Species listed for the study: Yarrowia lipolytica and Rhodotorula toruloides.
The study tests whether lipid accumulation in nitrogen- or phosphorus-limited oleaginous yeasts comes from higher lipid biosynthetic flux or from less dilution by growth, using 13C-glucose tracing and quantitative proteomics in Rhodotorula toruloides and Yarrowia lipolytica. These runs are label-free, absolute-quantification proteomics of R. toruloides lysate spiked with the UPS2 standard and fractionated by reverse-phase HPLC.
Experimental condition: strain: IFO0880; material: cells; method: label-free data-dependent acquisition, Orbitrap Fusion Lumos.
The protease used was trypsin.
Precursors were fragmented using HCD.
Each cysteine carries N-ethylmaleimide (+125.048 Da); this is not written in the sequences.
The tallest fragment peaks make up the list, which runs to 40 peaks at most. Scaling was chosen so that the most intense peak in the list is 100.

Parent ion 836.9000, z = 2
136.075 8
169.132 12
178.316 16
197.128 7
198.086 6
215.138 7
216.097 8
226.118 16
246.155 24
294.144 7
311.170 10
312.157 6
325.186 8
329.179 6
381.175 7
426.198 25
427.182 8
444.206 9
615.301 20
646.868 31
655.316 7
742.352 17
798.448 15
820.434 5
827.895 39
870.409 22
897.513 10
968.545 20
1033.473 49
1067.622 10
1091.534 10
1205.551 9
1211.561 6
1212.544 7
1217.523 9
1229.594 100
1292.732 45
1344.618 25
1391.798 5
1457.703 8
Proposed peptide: QSLDPVYQSFFDAR
Assignment confidence: confident
Next best: nothing close
Mods: none; Molecular formula: C76H109N19O24; Error: -2.3 ppm; Share of listed intensity explained: 63%; Bonds covered: 8 of 13; Neutral mass: 1671.785 Da
Fragment ions: 136.08 imm Y; 169.13 int. PV-CO; 197.13 int. PV; 198.09 b2-H2O; 216.10 b2; 246.16 y2; 311.17 b3-H2O; 312.16 b3-NH3; 329.18 b3; 426.20 b4-H2O; 427.18 b4-NH3; 444.21 b4; 615.30 y10^2; 655.32 y5; 742.35 y6; 827.90 precursor-H2O^2; 870.41 y7; 1033.47 y8; 1229.59 y10; 1344.62 y11; 1457.70 y12